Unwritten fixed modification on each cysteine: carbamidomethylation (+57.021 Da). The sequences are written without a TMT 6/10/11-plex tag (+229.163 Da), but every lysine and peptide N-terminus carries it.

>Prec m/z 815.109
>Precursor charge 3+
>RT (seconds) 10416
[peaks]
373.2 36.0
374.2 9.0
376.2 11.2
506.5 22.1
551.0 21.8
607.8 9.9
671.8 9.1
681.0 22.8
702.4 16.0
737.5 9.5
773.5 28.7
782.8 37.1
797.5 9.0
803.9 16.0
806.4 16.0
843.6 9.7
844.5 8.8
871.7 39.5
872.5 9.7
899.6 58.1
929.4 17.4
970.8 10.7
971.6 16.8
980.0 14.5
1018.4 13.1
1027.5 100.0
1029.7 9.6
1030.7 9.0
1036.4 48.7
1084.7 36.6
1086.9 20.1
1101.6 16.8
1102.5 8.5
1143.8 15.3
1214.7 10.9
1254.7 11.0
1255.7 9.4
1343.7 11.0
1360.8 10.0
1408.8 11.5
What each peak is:
373.2 → y3 +TPR
702.4 → y6 +DTI
551.0 → y10²⁺
671.8 → y12²⁺ +LE
773.5 → b5
1101.6 → b9
1214.7 → b10 +L
607.8 → b10²⁺
1343.7 → b11 +E
871.7 → b15²⁺
980.0 → b17²⁺ +DT
1036.4 → b18²⁺ +I
1086.9 → b19²⁺ +T
797.5 → y7-H2O
1027.5 → b18-H2O²⁺
929.4 → y8 or b16²⁺
374.2 → y3+i
1102.5 → b9+i
Peptide matches:
#1 Q(+0.98)MLLGASVALENGNIDTITPR, probability 25%
#2 anything else, probability 75%

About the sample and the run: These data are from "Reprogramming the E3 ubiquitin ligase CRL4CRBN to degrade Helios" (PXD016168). The material is from Homo sapiens. Experimental condition: run type: fraction series; strain: Jurkat; material: cells; health: T-cell acute lymphoblastic leukemia cell line; time: 4 hours; tmt channels: vehicle (DMSO) x3, ALV1 1 µM, ALV2 1 µM; fraction: 3. The digestion used trypsin. Acquisition details: instrument Orbitrap Fusion Lumos, fragmentation CID. The fragment scans are low resolution (about ±0.5 m/z).